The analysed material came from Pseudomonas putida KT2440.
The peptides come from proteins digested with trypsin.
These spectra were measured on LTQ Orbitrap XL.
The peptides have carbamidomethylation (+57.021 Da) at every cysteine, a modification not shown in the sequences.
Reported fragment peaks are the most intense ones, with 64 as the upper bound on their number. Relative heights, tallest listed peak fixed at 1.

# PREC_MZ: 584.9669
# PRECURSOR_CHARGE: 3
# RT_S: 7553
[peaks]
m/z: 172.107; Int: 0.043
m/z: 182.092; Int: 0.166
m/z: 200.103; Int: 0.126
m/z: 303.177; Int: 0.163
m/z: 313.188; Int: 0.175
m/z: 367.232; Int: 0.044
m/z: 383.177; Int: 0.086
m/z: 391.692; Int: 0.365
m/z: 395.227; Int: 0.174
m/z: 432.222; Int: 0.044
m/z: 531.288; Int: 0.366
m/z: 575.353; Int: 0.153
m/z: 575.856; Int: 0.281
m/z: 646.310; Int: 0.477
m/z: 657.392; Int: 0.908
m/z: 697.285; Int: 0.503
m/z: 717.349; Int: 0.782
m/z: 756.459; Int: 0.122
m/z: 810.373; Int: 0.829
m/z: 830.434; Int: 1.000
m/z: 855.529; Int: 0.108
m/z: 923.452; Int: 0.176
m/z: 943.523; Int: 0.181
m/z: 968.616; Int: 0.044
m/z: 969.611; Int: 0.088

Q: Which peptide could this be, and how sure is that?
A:
#1 TSHEQNIILADVEQR	99%

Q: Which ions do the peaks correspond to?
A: 303.177 y2 | 432.222 y3 | 531.288 y4 | 646.310 y5 | 697.285 b6 | 717.349 y6 | 810.373 b7 | 830.434 y7 | 923.452 b8 | 943.523 y8
Apparently also in the isolation window: QAIVVPGSGLVK, 2+, precursor 584.36. Ions: 200.103 b2 | 313.188 b3 | 657.392 y7 | 756.459 y8 | 855.529 y9 | 968.616 y10